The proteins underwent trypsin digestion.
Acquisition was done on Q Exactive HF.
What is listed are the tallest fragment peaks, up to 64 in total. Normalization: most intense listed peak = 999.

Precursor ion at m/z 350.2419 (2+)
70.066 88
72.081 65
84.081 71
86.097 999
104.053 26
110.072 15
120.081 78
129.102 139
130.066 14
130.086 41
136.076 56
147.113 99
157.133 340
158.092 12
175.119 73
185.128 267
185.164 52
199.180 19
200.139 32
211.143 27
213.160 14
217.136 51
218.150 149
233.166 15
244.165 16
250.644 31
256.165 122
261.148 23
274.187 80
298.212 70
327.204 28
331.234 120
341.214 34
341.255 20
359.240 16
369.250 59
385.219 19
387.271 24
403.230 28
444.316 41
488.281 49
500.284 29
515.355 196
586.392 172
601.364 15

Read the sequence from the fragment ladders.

Precursor (2+) at m/z 350.2419: neutral mass 698.469 Da.

y series read C-terminus first; origin at water plus a proton (19.018):
y1 147.113: +128.095 = K
y2 218.150: +71.037 = A
y3 331.234: +113.084 = L/I
y4 444.316: +113.082 = L/I
y5 515.355: +71.039 = A
y6 586.392: +71.037 = A
Gap from the last y ion to MH+: 113.08 = L/I

b series, reading in from the N-terminus, initial value a proton (1.007):
b2 185.128: +184.121 = a gap consistent with A + L/I
b3 256.165: +71.037 = A
b4 369.250: +113.085 = L/I
From the final b ion to the whole peptide (MH+ minus water): 312.22 = perhaps R + R

Matched to LAAIIAK, 698.469 Da calc. Note that the steps do not separate L from I.

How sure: 99%
Fragment annotation:
m/z 147.113: y1
m/z 218.150: y2
m/z 331.234: y3
m/z 444.316: y4
m/z 515.355: y5
m/z 586.392: y6
m/z 185.128: b2
m/z 256.165: b3
m/z 369.250: b4
m/z 129.102: y1-H2O
m/z 130.086: y1-NH3
m/z 200.139: y2-H2O
m/z 157.133: a2
m/z 341.255: a4
m/z 298.212: int(AII)
m/z 84.081: K-NH3 immonium
m/z 86.097: L/I immonium